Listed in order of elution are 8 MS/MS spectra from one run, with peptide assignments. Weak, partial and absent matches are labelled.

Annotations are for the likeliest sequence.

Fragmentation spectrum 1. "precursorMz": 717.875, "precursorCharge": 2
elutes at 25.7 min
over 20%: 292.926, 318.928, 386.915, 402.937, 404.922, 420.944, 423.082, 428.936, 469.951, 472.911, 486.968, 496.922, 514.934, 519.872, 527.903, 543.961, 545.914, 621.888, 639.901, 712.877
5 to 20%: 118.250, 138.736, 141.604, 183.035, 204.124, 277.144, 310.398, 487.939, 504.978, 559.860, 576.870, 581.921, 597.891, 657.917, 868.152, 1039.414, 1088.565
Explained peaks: no ion series assigned
Sequence: not identified

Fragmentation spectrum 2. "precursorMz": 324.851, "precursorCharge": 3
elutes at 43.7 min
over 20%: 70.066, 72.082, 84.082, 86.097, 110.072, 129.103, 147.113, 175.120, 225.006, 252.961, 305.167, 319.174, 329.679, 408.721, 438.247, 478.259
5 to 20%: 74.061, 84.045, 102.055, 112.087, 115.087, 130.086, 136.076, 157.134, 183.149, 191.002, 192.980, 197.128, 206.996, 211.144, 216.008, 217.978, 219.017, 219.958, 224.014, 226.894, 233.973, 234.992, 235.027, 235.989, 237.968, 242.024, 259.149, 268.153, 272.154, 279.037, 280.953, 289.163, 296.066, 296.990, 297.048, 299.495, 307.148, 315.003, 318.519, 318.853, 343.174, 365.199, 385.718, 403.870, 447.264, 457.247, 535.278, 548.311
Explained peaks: 175.120 = y1 | 408.721 = y6++ | 343.174 = b5++ | 319.174 = precursor-NH3+++ | 84.045 = imm E-H2O | 86.097 = imm L/I | 102.055 = imm E | 112.087 = imm R-NH3
Sequence: RREENLR
Estimated probability: 40%
Other contenders: none close

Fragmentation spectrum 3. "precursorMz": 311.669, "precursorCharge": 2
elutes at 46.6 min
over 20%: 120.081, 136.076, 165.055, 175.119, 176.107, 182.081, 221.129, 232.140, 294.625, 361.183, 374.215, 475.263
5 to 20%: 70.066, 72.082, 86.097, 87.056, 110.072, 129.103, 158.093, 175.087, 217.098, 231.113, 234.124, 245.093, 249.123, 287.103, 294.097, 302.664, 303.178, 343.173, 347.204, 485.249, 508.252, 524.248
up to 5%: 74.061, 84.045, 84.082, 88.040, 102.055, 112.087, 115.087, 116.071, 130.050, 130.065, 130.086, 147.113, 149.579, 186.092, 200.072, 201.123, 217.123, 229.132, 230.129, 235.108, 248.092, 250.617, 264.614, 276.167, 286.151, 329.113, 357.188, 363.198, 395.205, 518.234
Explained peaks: no ion series assigned
Sequence: no reliable match

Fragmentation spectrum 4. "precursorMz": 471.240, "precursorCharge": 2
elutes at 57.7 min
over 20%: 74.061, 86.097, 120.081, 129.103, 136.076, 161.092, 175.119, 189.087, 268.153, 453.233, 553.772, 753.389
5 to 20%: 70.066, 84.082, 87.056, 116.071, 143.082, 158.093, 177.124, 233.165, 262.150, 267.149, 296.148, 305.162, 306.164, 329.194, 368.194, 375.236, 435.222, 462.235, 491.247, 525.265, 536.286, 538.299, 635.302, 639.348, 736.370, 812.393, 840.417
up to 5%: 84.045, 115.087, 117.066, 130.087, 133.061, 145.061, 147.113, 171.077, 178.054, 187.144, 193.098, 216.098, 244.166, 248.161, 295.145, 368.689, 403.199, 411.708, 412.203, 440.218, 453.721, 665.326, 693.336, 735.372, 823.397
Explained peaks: 175.119 = y1 | 262.150 = y2 | 375.236 = y3 | 538.299 = y4 | 639.348 = y5 | 753.389 = y6 | 840.417 = y7 | 189.087 = b2 | 158.093 = y1-NH3 | 736.370 = y6-NH3 | 368.194 = y6-H2O++ | 368.689 = y6-NH3++ | 823.397 = y7-NH3 | 411.708 = y7-H2O++ | 412.203 = y7-NH3++ | 171.077 = b2-H2O | 74.061 = a1 | 161.092 = a2 | 462.235 = precursor-H2O++ | 216.098 = int NT | 86.097 = imm L/I | 87.056 = imm N | 136.076 = imm Y
Sequence: TSNTYLSR
Estimated probability: 99%
Other contenders: none close

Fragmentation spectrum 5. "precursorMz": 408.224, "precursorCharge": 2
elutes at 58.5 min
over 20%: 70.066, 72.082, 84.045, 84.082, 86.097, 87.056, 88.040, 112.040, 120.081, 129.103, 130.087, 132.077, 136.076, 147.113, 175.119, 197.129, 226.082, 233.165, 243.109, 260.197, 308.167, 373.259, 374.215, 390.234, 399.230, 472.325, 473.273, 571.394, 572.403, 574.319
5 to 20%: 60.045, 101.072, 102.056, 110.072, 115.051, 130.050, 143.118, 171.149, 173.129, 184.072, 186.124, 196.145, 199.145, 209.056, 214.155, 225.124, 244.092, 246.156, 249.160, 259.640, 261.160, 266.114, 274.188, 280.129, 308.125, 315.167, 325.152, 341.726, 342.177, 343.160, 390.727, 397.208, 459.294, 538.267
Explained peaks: 175.119 = y1 | 246.156 = y2 | 374.215 = y3 | 130.050 = b1 | 244.092 = b2 | 343.160 = b3 | 226.082 = b2-H2O | 325.152 = b3-H2O | 102.056 = a1 | 315.167 = a3 | 60.045 = imm S | 72.082 = imm V | 84.045 = imm Q-NH3 | 87.056 = imm N | 101.072 = imm Q
Sequence: (ac)-SNVVQAR
Estimated probability: 70%
Other contenders: none close
Apparently also in the isolation window: NQVVVVR (2+), giving 243.109 = b2 | 274.188 = y2 | 342.177 = b3 | 373.259 = y3 | 472.325 = y4 | 571.394 = y5

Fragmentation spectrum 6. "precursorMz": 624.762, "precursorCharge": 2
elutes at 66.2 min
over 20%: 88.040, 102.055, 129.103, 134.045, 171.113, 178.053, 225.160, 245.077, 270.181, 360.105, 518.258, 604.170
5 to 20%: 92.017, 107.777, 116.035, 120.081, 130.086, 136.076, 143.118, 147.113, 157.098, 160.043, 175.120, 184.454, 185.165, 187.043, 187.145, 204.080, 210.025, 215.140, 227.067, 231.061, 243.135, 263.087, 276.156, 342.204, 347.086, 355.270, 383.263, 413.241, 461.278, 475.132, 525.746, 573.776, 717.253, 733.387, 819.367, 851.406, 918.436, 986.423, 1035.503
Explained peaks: no ion series assigned
Sequence: not identified

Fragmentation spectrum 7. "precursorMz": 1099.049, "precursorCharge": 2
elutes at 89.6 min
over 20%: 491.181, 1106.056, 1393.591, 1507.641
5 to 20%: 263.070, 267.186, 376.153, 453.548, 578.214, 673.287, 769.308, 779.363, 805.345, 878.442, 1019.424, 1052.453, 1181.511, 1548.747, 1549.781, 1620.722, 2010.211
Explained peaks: no ion series assigned
Sequence: no peptide assigned
Several fragments fit a peptide of similar m/z: M(ox)DLDSINPDETEEEFQNR (2+), giving 263.070 = b2 | 376.153 = b3 | 491.181 = b4 | 578.214 = b5 | 805.345 = b7 | 1181.511 = y9 | 1393.591 = y11 | 1620.722 = y13

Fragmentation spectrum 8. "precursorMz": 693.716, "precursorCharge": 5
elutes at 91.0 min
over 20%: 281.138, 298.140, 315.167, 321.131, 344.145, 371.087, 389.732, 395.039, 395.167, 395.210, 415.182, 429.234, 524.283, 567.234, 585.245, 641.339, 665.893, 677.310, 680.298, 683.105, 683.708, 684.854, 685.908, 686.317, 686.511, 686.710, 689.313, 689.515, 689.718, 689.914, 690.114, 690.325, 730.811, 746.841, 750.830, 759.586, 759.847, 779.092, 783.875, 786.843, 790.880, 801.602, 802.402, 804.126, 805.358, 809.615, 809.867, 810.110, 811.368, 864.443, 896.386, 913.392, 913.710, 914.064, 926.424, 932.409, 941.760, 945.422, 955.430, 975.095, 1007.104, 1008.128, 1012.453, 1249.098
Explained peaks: no ion series assigned
Sequence: unassigned

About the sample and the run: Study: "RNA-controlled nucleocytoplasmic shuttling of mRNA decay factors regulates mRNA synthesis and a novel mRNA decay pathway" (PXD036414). The sample material stems from Saccharomyces cerevisiae. Conditions of this sample: treatment: anti-FLAG pull-down (bait Xrn1-FLAG); extract: SDS-PAGE in-gel tryptic digest. The enzyme used for digestion was trypsin. Fragmentation was carried out by HCD, with Q Exactive as the instrument.